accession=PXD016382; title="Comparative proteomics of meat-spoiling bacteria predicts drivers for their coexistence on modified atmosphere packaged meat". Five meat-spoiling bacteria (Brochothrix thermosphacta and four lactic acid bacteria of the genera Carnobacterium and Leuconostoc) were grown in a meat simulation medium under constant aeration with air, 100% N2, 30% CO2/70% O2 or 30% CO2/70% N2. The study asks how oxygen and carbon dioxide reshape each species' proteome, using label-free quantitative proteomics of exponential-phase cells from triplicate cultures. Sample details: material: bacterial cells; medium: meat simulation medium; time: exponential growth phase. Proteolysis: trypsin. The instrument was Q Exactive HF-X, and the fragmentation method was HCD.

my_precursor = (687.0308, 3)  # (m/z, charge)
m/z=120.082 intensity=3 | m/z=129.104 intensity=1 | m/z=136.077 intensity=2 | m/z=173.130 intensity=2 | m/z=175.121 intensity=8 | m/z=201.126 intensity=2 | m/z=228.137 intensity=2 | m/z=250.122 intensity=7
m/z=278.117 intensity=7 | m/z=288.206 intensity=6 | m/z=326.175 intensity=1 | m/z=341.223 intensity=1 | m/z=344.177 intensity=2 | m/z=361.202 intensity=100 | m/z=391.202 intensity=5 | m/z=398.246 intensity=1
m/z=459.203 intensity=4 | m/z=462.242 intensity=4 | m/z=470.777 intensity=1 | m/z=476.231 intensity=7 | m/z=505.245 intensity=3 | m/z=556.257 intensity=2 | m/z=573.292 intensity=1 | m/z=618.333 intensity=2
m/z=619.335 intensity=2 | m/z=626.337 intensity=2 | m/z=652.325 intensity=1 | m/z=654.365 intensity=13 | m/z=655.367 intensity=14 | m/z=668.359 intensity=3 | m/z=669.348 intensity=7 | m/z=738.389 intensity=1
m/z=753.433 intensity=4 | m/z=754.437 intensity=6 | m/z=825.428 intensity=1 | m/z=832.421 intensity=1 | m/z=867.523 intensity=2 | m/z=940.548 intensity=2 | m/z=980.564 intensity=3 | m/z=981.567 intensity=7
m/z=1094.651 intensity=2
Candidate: AGFIRPVAAGM[Oxidation]FSYLPM[Oxidation]AK
Confidence: 60%
Assigned peaks: 120.082 = imm. F | 129.104 = y1-H2O | 136.077 = imm. Y | 201.126 = y2-NH3 | 398.246 = y4-CH4SO | 462.242 = y4 | 470.777 = b10 2+ | 738.389 = y6 | 825.428 = y7 | 940.548 = b10